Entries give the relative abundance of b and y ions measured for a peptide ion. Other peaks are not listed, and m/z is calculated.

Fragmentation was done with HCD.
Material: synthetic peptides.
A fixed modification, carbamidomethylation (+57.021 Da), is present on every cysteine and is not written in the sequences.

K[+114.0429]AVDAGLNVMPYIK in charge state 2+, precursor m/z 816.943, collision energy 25
147.113, int 33 = y1; 260.197, int 8 = y2;
314.182, int 39 = b2; 413.251, int 62 = b3;
423.260, int 4 = y3; 520.313, int 100 = y4;
528.278, int 21 = b4; 557.290, int 8 = b10 2+;
599.315, int 33 = b5; 651.353, int 29 = y5;
656.336, int 11 = b6; 687.348, int 6 = b12 2+;
750.422, int 10 = y6; 769.420, int 18 = b7;
864.465, int 20 = y7; 883.463, int 10 = b8;
977.549, int 8 = y8; 982.532, int 23 = b9;
1034.570, int 52 = y9; 1105.607, int 31 = y10;
1113.572, int 61 = b10; 1220.634, int 71 = y11;
1319.703, int 78 = y12; 1373.688, int 6 = b12;
1390.740, int 15 = y13; 1486.772, int 18 = b13

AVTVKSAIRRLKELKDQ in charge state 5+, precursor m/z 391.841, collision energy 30
147.076, int 30 = y1; 171.113, int 8 = b2;
254.145, int 1 = y6 3+; 262.103, int 13 = y2;
272.160, int 2 = b3; 390.198, int 3 = y3;
441.958, int 3 = b12 3+; 457.281, int 2 = y11 3+;
486.291, int 23 = y12 3+; 503.282, int 2 = y4;
528.990, int 100 = y13 3+; 541.843, int 3 = b10 2+;
562.012, int 74 = y14 3+; 593.357, int 2 = y9 2+;
595.695, int 90 = y15 3+; 598.385, int 7 = b11 2+;
662.433, int 17 = b12 2+; 685.417, int 4 = y11 2+;
728.933, int 14 = y12 2+; 770.477, int 5 = b8;
792.981, int 9 = y13 2+

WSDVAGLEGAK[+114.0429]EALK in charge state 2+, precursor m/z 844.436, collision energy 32
147.113, int 18 = y1; 260.197, int 6 = y2;
274.119, int 21 = b2; 331.234, int 14 = y3;
389.146, int 87 = b3; 460.277, int 17 = y4;
488.214, int 11 = b4; 559.251, int 8 = b5;
616.273, int 6 = b6; 702.414, int 25 = y5;
729.357, int 5 = b7; 773.452, int 10 = y6;
830.473, int 62 = y7; 959.516, int 67 = y8;
1072.600, int 23 = y9; 1129.621, int 100 = y10;
1200.658, int 93 = y11; 1299.727, int 12 = y12;
1414.754, int 11 = y13; 1501.786, int 7 = y14